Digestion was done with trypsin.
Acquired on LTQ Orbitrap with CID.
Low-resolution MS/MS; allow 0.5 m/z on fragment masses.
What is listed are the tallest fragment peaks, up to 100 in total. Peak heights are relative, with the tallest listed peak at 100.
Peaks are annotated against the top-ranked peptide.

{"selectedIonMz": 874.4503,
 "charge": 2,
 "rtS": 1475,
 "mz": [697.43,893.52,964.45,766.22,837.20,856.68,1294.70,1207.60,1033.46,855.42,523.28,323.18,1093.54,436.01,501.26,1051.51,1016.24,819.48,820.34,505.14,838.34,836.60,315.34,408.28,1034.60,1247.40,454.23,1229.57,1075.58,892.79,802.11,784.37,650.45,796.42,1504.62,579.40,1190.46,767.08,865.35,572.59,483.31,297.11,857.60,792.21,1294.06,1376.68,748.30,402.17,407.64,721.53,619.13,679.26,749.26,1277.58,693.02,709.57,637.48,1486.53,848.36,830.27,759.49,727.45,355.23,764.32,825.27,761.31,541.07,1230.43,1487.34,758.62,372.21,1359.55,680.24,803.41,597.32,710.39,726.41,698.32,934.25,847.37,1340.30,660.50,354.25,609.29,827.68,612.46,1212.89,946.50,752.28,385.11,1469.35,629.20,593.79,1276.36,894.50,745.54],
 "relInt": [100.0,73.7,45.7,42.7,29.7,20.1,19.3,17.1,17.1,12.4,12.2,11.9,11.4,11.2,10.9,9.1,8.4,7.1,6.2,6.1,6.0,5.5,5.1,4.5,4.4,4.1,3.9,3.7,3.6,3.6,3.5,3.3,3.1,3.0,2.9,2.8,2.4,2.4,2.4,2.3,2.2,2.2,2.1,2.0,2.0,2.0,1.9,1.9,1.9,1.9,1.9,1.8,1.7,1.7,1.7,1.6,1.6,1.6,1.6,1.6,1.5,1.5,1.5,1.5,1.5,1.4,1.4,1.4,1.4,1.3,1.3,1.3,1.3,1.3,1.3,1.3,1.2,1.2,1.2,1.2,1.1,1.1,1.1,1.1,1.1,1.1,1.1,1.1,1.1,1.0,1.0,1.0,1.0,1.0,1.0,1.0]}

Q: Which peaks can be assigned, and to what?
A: 501.26: y4 | 697.43: y6 +PV | 796.42: y7 +V | 893.52: y8 +P | 964.45: y9 +A | 1093.54: y10 +E | 1207.60: y11 +N | 1294.70: y12 +S | 454.23: b4 | 784.37: b7 +SNE | 855.42: b8 +A | 1051.51: b10 +PV | 483.31: y4-H2O | 1075.58: y10-H2O | 323.18: b3-H2O | 523.28: b5-H2O | 766.22: b7-H2O | 1033.46: b10-H2O | 1229.57: b12-H2O | 865.35: precursor-H2O^2 | 698.32: y6+i | 767.08: b7-H2O+i | 894.50: y8+i | 1230.43: b12-H2O+i

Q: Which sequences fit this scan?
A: EPNLSNEAPVPVEQPK
Probability: 99%

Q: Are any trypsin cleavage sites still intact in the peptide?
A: None.